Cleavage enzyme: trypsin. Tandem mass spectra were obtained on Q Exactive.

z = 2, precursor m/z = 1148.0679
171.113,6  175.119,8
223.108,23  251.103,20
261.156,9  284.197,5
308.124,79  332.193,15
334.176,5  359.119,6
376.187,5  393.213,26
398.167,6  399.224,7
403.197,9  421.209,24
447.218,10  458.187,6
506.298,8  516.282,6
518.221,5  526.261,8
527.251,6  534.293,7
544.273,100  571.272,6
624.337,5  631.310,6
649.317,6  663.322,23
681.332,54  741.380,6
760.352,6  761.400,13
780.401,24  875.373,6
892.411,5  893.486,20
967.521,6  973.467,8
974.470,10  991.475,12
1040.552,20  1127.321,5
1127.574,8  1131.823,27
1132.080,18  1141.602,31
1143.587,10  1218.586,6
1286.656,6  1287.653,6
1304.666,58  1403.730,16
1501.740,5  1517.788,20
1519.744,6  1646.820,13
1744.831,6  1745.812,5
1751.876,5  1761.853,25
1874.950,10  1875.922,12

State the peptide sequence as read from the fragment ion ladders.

At charge 2+, a precursor m/z of 1148.0679 gives a neutral mass of 2294.121 Da.

We read the y series from the C-terminus, starting from water plus a proton (19.018):
y2 261.156: +242.138 = possibly E + L/I, or K + N (order not shown)
y3 332.193: +71.037 = A
y4 447.218: +115.025 = D
y5 544.273: +97.055 = P
y6 681.332: +137.059 = H
y7 780.401: +99.069 = V
y8 893.486: +113.085 = L/I
y9 1040.552: +147.066 = F
y10 1141.602: +101.050 = T
y11 1304.666: +163.064 = Y
y12 1403.730: +99.064 = V
y13 1517.788: +114.058 = N
y14 1646.820: +129.032 = E
y15 1761.853: +115.033 = D
Going from the last y ion to the whole peptide (MH+): 533.28 = a gap of unknown composition

b series | from N-terminus | start H+ (1.007):
b2 251.103: +250.096 = possibly S + Y (order not shown)
b3 308.124: +57.021 = G
b4 421.209: +113.085 = L/I
b5 534.293: +113.084 = L/I
b6 649.317: +115.024 = D
b8 892.411: +243.094 = possibly D + Q, or E + N, or G + W (order not shown)
b9 991.475: +99.064 = V
b ion 1751.876: +760.401 = a gap of unknown composition

What the steps support is {250.096}GLLDENVYTFLVHPDA{242.138}; they leave the rest open. I and L are not distinguished.

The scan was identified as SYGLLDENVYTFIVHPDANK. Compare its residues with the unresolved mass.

- SY: calculated 250.095, observed 250.096
- NK: calculated 242.138, observed 242.138
Calculated mass 2294.122 Da; observed 2294.121 Da.

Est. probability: 99%
Annotation: 544.273 = y5, 308.124 = b3, 1304.666 = y11, 681.332 = y6, 1141.602 = y10, 393.213 = a4, 1761.853 = y15, 780.401 = y7, 421.209 = b4, 223.108 = a2, 663.322 = y6-H2O, 1040.552 = y9, 893.486 = y8, 1517.788 = y13, 251.103 = b2, 1403.730 = y12, 332.193 = y3, 1646.820 = y14, 991.475 = b9, 447.218 = y4, 403.197 = b4-H2O, 261.156 = y2, 973.467 = b9-H2O, 506.298 = a5, 526.261 = y5-H2O, 534.293 = b5, 399.224 = int GLLD, 516.282 = b5-H2O, 649.317 = b6, 458.187 = int DENV, 527.251 = y5-NH3, 760.352 = b7-H2O, 1287.653 = y11-H2O iso1, 398.167 = int PDAN, 171.113 = int GL, 359.119 = int DEN, 875.373 = b8-NH3, 631.310 = b6-H2O, 1744.831 = y15-NH3, 1286.656 = y11-H2O, 892.411 = b8, 284.197 = int GLL, 1751.876 = b15, 334.176 = int YGL